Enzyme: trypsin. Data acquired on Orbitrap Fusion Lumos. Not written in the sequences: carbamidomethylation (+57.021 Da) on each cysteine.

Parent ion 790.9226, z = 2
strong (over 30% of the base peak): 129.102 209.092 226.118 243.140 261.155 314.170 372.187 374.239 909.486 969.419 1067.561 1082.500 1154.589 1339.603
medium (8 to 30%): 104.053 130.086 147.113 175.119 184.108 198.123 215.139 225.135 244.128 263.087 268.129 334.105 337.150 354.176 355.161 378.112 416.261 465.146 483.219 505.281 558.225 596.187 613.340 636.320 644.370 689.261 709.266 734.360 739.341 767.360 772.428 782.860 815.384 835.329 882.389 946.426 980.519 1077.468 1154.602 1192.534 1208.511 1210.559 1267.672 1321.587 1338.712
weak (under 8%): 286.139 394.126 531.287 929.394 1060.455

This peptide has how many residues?
A total of 14 residues.

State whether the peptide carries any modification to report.
No reportable modification.

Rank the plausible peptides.
LEALSSAHQLDQLR (99%)

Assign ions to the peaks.
175.12: y(1)
215.14: a(2)
314.17: b(3)
416.26: y(3)
531.29: y(4)
644.37: y(5)
772.43: y(6)
909.49: y(7)
980.52: y(8)
1067.56: y(9)
1154.59: y(10)
1267.67: y(11)
1338.71: y(12)

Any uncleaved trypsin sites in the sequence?
No missed sites.

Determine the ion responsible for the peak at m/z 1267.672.
The ion y(11) gives the peak at m/z 1267.672; it corresponds to the last 11 residues (LSSAHQLDQLR), charge 1+.

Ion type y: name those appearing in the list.
y1, y3, y4, y5, y6, y7, y8, y9, y10, y11 and y12.

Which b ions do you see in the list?
b3.